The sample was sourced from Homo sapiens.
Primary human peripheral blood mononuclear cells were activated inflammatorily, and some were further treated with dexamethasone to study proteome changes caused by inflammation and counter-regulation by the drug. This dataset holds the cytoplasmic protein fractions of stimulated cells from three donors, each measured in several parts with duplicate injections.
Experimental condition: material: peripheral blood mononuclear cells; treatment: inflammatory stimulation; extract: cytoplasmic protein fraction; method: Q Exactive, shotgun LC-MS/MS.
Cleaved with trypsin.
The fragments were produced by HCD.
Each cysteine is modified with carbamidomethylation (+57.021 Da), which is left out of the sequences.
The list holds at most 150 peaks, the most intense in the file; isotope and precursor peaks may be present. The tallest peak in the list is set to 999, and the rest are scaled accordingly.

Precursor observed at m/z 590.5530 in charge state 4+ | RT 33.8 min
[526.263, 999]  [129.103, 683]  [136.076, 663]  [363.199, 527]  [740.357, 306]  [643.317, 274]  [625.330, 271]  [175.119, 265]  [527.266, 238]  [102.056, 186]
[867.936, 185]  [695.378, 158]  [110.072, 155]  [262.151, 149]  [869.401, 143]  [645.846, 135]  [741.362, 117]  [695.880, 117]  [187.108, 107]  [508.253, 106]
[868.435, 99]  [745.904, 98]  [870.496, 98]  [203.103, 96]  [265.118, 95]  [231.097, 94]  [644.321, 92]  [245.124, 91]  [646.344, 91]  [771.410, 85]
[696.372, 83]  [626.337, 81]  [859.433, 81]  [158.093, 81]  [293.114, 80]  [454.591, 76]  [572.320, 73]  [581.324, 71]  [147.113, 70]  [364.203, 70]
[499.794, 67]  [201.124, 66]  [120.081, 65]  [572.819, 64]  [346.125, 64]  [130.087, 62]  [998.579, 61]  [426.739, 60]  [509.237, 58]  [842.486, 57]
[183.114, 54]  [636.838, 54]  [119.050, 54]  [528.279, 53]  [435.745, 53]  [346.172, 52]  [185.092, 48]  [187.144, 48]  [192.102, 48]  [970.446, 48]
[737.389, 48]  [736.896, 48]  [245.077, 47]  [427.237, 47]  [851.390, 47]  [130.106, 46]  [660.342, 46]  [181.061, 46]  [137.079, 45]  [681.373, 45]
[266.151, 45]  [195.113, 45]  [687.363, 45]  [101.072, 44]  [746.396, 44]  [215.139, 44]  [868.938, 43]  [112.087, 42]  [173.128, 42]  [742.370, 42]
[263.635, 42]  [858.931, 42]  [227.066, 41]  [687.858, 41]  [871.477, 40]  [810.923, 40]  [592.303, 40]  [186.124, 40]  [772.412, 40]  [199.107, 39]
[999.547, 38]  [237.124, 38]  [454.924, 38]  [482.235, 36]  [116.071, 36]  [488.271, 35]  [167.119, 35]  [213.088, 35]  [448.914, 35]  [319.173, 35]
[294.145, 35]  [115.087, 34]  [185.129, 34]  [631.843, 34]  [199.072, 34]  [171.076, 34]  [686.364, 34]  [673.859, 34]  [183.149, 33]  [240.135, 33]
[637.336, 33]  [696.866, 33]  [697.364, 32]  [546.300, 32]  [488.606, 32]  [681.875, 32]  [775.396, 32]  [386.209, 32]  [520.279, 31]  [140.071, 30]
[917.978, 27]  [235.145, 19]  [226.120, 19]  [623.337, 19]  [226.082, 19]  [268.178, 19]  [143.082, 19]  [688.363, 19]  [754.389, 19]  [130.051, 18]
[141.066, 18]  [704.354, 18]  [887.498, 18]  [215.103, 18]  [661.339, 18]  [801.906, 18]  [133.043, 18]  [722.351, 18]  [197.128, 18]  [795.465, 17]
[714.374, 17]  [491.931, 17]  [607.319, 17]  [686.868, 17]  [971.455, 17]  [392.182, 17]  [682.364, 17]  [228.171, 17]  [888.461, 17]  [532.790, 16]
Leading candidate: KRENDKVKYEVTEDVYTSR
Assignment confidence: secure, 99%
Modifications: none
Elemental formula: C101H163N29O36
Calculated mass: 2358.1816 Da
Bonds covered: 14 of 18
Source protein: DCC-interacting protein 13-alpha (APPL1, Q9UKG1)
Precursor neutral mass: 2358.183 Da
Fragment annotation:
526.263,y4
136.076,imm Y
363.199,y3
740.357,y6
643.317,b5
625.330,y5
175.119,y1
527.266,y4 isotope
102.056,imm E
867.936,b14 2+
695.378,b11 2+
262.151,y2
869.401,y7
645.846,b10 2+
741.362,y6 isotope
695.880,b11 2+ isotope
187.108,DV-CO internal
508.253,y4-H2O
868.435,b14 2+ isotope
745.904,b12 2+
203.103,TE-CO internal
265.118,YT internal
231.097,TE internal
644.321,b5 isotope
245.124,y2-NH3
646.344,b10 2+ isotope
771.410,b6
626.337,y5 isotope
859.433,b14-NH3 2+
158.093,y1-NH3
293.114,YE internal
572.320,b9-H2O 2+
581.324,b9 2+
364.203,y3 isotope
499.794,b8 2+
201.124,VT internal
572.819,b9-H2O 2+ isotope
346.125,TED internal
998.579,b8
426.739,b7-H2O 2+
509.237,y4-NH3
183.114,VT-H2O internal
636.838,b10-H2O 2+
435.745,b7 2+
346.172,y3-NH3
970.446,y8
737.389,b12-NH3 2+
736.896,b12-H2O 2+
245.077,ED internal
427.237,b7-H2O 2+ isotope
851.390,y7-H2O
137.079,imm Y isotope
868.938,b14 2+ 2nd isotope
112.087,imm R-NH3
173.128,VT-CO internal
742.370,y6 2nd isotope
263.635,y4 2+
227.066,ED-H2O internal
772.412,b6 isotope
237.124,YT-CO internal
213.088,TE-H2O internal
637.336,b10-H2O 2+ isotope
386.209,b6 2+
520.279,VKYE internal
268.178,b2-NH3
754.389,b6-NH3
215.103,DV internal
801.906,b13-NH3 2+
722.351,y6-H2O
607.319,y5-H2O
971.455,y8 isotope
392.182,YEV internal
228.171,KV internal